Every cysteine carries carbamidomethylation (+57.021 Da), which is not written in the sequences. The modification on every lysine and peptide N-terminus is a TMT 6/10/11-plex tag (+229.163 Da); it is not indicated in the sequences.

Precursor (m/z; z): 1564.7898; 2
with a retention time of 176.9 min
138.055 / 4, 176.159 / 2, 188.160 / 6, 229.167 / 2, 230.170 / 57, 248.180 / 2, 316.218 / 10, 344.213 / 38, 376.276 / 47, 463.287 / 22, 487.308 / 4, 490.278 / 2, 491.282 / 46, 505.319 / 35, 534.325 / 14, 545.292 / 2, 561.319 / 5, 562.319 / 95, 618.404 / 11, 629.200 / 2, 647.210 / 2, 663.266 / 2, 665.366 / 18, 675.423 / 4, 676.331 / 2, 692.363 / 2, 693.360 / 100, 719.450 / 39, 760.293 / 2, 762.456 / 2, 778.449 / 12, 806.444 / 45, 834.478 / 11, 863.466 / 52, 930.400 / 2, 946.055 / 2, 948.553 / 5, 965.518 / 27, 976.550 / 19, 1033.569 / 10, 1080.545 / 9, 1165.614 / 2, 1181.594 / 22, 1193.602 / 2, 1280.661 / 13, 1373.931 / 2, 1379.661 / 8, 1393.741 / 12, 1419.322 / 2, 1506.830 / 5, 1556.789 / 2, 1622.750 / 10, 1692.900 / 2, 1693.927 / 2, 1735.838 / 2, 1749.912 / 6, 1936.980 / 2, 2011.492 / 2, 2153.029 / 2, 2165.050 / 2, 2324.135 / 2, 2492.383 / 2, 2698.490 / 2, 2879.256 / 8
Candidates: {"NFAMIGLGCGEGGEIIVTDMDTIEK": "almost certain, 99%"}
Modifications: only the fixed ones
Theoretical neutral mass: 3127.5645 Da
Mass error: +0.2 ppm
Cleavages seen: 22 of 24
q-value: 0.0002
Protein match: Ubiquitin-like modifier-activating enzyme 1 (UBA1, P22314)
Position in protein: 486-510
Organism: Homo sapiens
Residues whose order the peaks leave open: G10-E11, G13-E14
Assigned peaks:
mz,ion
693.360,b4
562.319,b3
230.170,whole tag
863.466,b6
376.276,y1
491.282,b2
806.444,b5
719.450,y4
344.213,b1
505.319,y2
965.518,y6
1181.594,y8
463.287,a2
976.550,b7
665.366,a4
534.325,a3
1280.661,y9
778.449,a5
1393.741,y10
618.404,y3
834.478,y5
1033.569,b8
316.218,a1
1622.750,b14
1080.545,y7
1379.661,b11
1749.912,y14
948.553,a7
1506.830,y11
487.308,y2-H2O
2153.029,y18
1735.838,b15
1193.602,b9
1165.614,a9
545.292,b3-NH3
676.331,b4-NH3
1692.900,y13

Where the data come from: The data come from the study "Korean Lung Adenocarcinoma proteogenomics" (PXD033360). Origin (species): Homo sapiens. Sample conditions: material: lung tissue; clinical group: never-smoker lung adenocarcinoma without EGFR or ALK alteration; extract: tryptic peptides, high-pH reversed-phase fraction, global proteome; fraction: 17. enzyme=trypsin. Fragmentation was carried out by HCD, with Q Exactive as the instrument.